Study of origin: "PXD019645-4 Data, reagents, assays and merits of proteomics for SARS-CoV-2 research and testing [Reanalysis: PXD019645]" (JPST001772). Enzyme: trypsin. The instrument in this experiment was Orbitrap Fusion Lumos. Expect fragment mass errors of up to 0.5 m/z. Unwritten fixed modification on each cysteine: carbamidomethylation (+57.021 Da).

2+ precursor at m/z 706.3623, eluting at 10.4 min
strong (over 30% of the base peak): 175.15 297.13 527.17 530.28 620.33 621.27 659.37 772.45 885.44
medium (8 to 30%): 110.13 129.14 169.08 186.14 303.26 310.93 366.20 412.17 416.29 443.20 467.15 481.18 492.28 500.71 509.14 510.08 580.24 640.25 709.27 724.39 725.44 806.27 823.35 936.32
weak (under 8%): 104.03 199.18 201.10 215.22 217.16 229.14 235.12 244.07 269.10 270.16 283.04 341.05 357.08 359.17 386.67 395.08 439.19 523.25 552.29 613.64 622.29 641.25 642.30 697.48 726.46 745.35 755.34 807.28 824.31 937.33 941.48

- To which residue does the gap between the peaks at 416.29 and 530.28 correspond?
  The residue mass of asparagine (N) is 114.04, which matches the gap of 113.99.

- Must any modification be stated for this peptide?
  Yes, this peptide has cyclisation to pyroglutamate on the N-terminus.

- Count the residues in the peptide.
  It has 12 residues.

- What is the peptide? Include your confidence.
  [Gln->pyro-Glu]-QGQDDLLENIKR (confident)

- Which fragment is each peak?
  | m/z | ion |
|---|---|
| 175.15 | y1 |
| 303.26 | y2 |
| 416.29 | y3 |
| 530.28 | y4 |
| 659.37 | y5 |
| 772.45 | y6 |
| 885.44 | y7 |
| 443.20 | y7(2+) |
| 500.71 | y8(2+) |
| 169.08 | b2 |
| 297.13 | b3 |
| 412.17 | b4 |
| 527.17 | b5 |
| 640.25 | b6 |
| 755.34 | y6-NH3 |
| 395.08 | b4-NH3 |
| 509.14 | b5-H2O |
| 269.10 | a3 |
| 697.48 | parent-H2O(2+) |
| 641.25 | b6 isotope |

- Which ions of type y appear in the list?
  y1, y2, y3, y4, y5, y6, y7 and y8.

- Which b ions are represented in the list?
  b2, b3, b4, b5 and b6.

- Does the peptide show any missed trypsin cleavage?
  1 altogether: after K11.